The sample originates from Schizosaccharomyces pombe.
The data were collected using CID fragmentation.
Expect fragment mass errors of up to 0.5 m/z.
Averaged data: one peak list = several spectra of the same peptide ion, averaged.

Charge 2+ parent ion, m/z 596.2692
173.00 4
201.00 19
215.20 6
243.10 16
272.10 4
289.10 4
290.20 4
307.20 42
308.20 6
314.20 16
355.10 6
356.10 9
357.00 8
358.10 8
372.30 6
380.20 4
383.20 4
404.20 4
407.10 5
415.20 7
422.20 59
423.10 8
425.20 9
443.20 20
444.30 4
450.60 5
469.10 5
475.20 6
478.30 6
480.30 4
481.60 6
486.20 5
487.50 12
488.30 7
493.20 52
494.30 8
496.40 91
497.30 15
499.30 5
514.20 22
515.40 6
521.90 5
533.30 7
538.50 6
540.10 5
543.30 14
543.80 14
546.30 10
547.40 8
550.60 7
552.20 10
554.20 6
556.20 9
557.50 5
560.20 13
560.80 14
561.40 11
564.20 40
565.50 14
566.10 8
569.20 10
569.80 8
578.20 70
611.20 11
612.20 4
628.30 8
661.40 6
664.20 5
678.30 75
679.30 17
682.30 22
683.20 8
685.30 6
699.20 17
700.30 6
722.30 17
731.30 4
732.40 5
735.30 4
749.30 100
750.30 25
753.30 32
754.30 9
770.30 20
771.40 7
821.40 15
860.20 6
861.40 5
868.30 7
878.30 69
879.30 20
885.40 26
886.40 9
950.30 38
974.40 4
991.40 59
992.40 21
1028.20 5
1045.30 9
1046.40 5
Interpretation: AELEANAADC[+57.0215]K, 99%
Formula: C47H78N14O20S
Theoretical neutral mass: 1190.5238 Da
Intensity explained: 67%
Bonds covered: 10 of 10
Species: Schizosaccharomyces pombe
Residues the ladder does not order: none
Explained peaks: 173.00 -> a2, 201.00 -> b2, 289.10 -> y2-H2O, 307.20 -> y2, 314.20 -> b3, 404.20 -> y3-H2O, 415.20 -> a4, 422.20 -> y3, 423.10 -> y3 isotope, 425.20 -> b4-H2O, 443.20 -> b4, 444.30 -> b4 isotope, 475.20 -> y4-H2O, 486.20 -> a5, 493.20 -> y4, 494.30 -> y4 isotope, 496.40 -> y9++, 514.20 -> b5, 560.80 -> y10++, 564.20 -> y5, 611.20 -> b6-NH3, 612.20 -> b6-NH3 isotope, 628.30 -> b6, 678.30 -> y6, 679.30 -> y6 isotope, 682.30 -> b7-NH3, 683.20 -> b7-NH3 isotope, 699.20 -> b7, 700.30 -> b7 isotope, 731.30 -> y7-H2O, 749.30 -> y7, 750.30 -> y7 isotope, 753.30 -> b8-NH3, 754.30 -> b8-NH3 isotope, 770.30 -> b8, 771.40 -> b8 isotope, 868.30 -> b9-NH3, 878.30 -> y8, 879.30 -> y8 isotope, 885.40 -> b9, 886.40 -> b9 isotope, 974.40 -> y9-NH3, 991.40 -> y9, 992.40 -> y9 isotope, 1045.30 -> b10, 1046.40 -> b10 isotope